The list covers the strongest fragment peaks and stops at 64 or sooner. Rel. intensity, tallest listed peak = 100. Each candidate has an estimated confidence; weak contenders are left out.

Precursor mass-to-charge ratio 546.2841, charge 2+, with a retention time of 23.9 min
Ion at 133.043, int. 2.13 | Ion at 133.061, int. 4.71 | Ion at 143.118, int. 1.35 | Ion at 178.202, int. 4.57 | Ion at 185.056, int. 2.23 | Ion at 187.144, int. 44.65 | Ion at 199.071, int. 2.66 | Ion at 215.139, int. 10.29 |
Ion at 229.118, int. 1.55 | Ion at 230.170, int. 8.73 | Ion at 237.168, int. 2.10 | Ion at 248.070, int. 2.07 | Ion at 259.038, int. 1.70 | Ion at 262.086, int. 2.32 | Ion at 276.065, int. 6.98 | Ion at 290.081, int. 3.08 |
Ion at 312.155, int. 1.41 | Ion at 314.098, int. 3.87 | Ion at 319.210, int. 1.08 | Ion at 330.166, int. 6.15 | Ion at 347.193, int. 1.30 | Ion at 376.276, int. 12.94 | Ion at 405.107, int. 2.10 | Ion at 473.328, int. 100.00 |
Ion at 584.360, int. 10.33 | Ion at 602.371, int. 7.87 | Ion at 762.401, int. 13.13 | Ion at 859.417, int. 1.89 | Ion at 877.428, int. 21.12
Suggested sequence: TLDC[Carbamidomethyl]EPK[TMT6plex]
Confidence: 99%
Error: +0.5 ppm
Observed mass: 1090.554 Da
Residues the ladder does not order: T1-L2
Assignments:
Ion at 133.043, int. 2.13 = immonium C(cam) | Ion at 133.061, int. 4.71 = ? | Ion at 143.118, int. 1.35 = ? | Ion at 178.202, int. 4.57 = ? | Ion at 185.056, int. 2.23 = ? | Ion at 187.144, int. 44.65 = a2 | Ion at 199.071, int. 2.66 = ? | Ion at 215.139, int. 10.29 = b2 |
Ion at 229.118, int. 1.55 = int(LD) | Ion at 230.170, int. 8.73 = tag ion | Ion at 237.168, int. 2.10 = ? | Ion at 248.070, int. 2.07 = int(DC[Carbamidomethyl]-CO) | Ion at 259.038, int. 1.70 = ? | Ion at 262.086, int. 2.32 = int(C[Carbamidomethyl]E-CO) | Ion at 276.065, int. 6.98 = int(DC[Carbamidomethyl]) | Ion at 290.081, int. 3.08 = int(C[Carbamidomethyl]E) |
Ion at 312.155, int. 1.41 = b3-H2O | Ion at 314.098, int. 3.87 = ? | Ion at 319.210, int. 1.08 = ? | Ion at 330.166, int. 6.15 = b3 | Ion at 347.193, int. 1.30 = ? | Ion at 376.276, int. 12.94 = y1 | Ion at 405.107, int. 2.10 = int(DC[Carbamidomethyl]E) | Ion at 473.328, int. 100.00 = y2 |
Ion at 584.360, int. 10.33 = y3-H2O | Ion at 602.371, int. 7.87 = y3 | Ion at 762.401, int. 13.13 = y4 | Ion at 859.417, int. 1.89 = y5-H2O | Ion at 877.428, int. 21.12 = y5

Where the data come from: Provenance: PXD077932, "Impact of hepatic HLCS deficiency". The biological material was derived from Mus musculus. Sample details: run type: fraction series; material: liver; genotype: Hlcs floxed; time: 24 h fasted; tmt mix: eGFP-injected control and iCre-injected Hlcs liver knockout; fraction: 15. The enzyme used for digestion was trypsin. MS/MS on Orbitrap Fusion Lumos, fragmentation by HCD.